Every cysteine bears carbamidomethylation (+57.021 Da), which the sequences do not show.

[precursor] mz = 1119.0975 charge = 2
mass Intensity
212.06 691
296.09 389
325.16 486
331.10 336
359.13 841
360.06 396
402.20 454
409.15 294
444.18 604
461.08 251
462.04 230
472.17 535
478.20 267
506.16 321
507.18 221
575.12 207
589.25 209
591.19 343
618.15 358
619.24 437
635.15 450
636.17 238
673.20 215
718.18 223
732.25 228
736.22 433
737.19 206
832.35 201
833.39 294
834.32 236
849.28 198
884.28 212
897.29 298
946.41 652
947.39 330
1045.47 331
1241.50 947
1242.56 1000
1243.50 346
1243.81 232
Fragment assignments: 402.20 is y4; 618.15 is y6 +SE; 732.25 is y7 +N; 833.39 is y8 +T; 946.41 is y9 +L; 1045.47 is y10 +V; 1241.50 is y12 +PV; 325.16 is b3 +LPN; 472.17 is b4 +F; 619.24 is b5 +F; 849.28 is b7 +ET; 832.35 is b7-NH3; 444.18 is a4; 947.39 is y9+i
Potential peptides:
#1 LPNFFETFPVVLTNSEGVVK (0.99)
Calculated mass: 2236.1780 Da; Mass error: +1.1 ppm; Backbone bonds with an ion: 11 of 19; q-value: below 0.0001; Species: Trichodesmium erythraeum; Precursor neutral mass: 2236.180 Da; Order not shown by the fragments: L1-N3, E6-T7, P9-V10, S15-E16, G17-K20

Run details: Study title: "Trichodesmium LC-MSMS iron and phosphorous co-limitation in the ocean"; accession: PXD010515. This sample is of Trichodesmium erythraeum IMS101 origin. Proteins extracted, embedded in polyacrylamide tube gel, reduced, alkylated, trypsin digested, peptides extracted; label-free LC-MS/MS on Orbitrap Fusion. Sample conditions: strain: IMS101. Cleavage enzyme: trypsin. MS/MS acquired on Orbitrap Fusion. Fragment tolerance: 0.5 m/z.